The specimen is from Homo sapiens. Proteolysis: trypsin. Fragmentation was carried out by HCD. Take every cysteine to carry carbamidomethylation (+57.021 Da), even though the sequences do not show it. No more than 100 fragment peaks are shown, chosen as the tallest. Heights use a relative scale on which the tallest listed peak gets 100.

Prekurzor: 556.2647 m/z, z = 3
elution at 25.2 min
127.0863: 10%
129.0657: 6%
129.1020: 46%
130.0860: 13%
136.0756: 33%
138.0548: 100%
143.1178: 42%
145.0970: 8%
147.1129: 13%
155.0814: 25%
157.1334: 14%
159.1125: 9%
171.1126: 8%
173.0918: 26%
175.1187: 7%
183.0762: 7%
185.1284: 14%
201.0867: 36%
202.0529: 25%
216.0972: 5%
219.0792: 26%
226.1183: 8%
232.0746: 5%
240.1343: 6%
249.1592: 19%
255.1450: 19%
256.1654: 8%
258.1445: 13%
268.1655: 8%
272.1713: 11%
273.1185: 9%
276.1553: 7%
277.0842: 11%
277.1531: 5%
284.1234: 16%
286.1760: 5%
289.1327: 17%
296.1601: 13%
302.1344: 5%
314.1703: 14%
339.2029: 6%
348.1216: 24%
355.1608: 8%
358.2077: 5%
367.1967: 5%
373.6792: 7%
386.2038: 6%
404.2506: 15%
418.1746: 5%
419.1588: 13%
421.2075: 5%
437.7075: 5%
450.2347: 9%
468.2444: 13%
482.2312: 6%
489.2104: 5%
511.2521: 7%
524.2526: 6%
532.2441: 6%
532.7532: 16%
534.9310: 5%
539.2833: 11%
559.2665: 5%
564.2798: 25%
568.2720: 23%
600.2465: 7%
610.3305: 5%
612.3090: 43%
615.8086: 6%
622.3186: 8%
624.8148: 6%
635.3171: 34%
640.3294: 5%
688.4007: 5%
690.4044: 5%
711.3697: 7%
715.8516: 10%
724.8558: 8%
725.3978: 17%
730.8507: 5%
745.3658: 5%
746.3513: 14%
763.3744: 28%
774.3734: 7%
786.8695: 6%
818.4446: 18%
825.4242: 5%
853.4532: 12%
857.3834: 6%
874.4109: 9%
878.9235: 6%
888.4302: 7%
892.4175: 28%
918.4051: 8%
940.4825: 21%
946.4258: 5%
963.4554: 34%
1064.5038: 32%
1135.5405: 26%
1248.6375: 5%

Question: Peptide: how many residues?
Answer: Residue count: 15.

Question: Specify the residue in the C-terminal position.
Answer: Residue: lysine (K).

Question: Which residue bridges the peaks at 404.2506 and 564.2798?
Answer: The match is cysteine (C) with carbamidomethylation: gap 160.0292, residue mass 160.0306.

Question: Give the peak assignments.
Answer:
147.1129,y1
276.1553,y2
404.2506,y3
564.2798,y4
635.3171,y5
763.3744,y6
892.4175,y7
963.4554,y8
482.2312,y8²⁺
1064.5038,y9
532.7532,y9²⁺
1135.5405,y10
568.2720,y10²⁺
624.8148,y11²⁺
724.8558,y13²⁺
219.0792,b2
348.1216,b3
419.1588,b4
532.2441,b5
129.1020,y1-H2O
130.0860,y1-NH3
258.1445,y2-H2O
745.3658,y6-H2O
746.3513,y6-NH3
373.6792,y6-NH3²⁺
874.4109,y7-H2O
437.7075,y7-H2O²⁺
946.4258,y8-NH3
559.2665,y10-H2O²⁺
615.8086,y11-H2O²⁺
715.8516,y13-H2O²⁺
155.0814,b2-CH4SO
284.1234,b3-CH4SO
355.1608,b4-CH4SO
468.2444,b5-CH4SO
539.2833,b6-CH4SO
640.3294,b7-CH4SO
711.3697,b8-CH4SO
534.9310,precursor-CH4SO³⁺
256.1654,int ALA
268.1655,int LAT-H2O
286.1760,int LAT
296.1601,int EAL-H2O
302.1344,int TAE
314.1703,int EAL
418.1746,int CKE
489.2104,int ACKE

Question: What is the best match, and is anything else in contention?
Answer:
1) AM(+15.99)EALATAEQACKEK, probability 99%